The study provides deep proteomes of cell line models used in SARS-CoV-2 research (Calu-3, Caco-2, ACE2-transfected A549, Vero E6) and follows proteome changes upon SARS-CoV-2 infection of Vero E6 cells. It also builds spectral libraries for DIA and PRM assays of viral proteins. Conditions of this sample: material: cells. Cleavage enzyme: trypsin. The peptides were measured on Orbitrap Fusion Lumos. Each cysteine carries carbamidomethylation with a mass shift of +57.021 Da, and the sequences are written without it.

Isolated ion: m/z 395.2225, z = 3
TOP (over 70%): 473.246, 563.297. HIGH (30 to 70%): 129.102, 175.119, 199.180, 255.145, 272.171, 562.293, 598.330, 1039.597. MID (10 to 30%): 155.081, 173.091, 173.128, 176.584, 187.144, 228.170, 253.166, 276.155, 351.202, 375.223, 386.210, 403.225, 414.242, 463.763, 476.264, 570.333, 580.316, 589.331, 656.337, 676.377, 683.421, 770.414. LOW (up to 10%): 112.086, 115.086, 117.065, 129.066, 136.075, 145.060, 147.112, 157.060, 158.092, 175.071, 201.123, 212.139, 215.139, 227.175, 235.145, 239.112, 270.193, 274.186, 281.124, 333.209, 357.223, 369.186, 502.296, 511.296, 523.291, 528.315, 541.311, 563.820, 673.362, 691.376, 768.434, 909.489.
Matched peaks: y1 +R (175.119), y2 +P (272.171), y3 +N (386.210), y4 +S (473.246), y6 +SI (673.362), y7 +P (770.414), y8^2+ +R (463.763), y9 +I (1039.597), y10^2+ +S (563.820), b2 +GS (145.060), b4 +IR (414.242), b5 +P (511.296), b6 +S (598.330), y1-NH3 (158.092), y2-NH3 (255.145), y3-NH3 (369.186), y6-NH3 (656.337), y8-NH3 (909.489), b6-H2O (580.316), a2 (117.065), a6 (570.333), internal-SI-CO (173.128), internal-SI (201.123), internal-IR (270.193), internal-SIR (357.223), imm. R-NH3 (112.086)
Match: GSIRPSISNPR (high)
Bonds covered: 10 of 10